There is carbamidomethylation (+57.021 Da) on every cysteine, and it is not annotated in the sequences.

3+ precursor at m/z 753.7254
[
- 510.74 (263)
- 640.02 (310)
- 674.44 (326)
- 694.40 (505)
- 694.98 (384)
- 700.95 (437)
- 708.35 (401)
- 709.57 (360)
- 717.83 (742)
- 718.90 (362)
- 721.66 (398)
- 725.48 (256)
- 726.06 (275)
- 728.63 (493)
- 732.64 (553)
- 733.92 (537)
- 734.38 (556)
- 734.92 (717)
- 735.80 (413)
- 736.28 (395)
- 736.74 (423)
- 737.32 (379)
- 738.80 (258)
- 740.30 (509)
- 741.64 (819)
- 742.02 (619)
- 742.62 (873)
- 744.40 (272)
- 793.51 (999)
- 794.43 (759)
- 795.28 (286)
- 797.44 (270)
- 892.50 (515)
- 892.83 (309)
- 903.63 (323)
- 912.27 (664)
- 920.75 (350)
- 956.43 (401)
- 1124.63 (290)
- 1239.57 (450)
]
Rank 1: SGNRAPVDDVIDKVVSMGFPR (0.90)
Elemental formula: C97H159N29O31S
Error: +2.9 ppm
Matched intensity: 28%
Bonds covered: 8 of 20
Measured neutral mass: 2258.154 Da
Explained peaks:
793.51: y7
912.27: b9 or b18-H2O(2+)
734.38: b14(2+)
892.50: y8
694.40: y6
1239.57: b12
674.44: y12(2+)
892.83: b17(2+)
1124.63: b11
797.44: b8
510.74: y9(2+)

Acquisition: The sample derives from Arabidopsis thaliana. Peptides were generated by digestion with trypsin. The fragmentation method was CID, and the measurements were made on Orbitrap Fusion. Fragment m/z values are accurate only to about 0.5.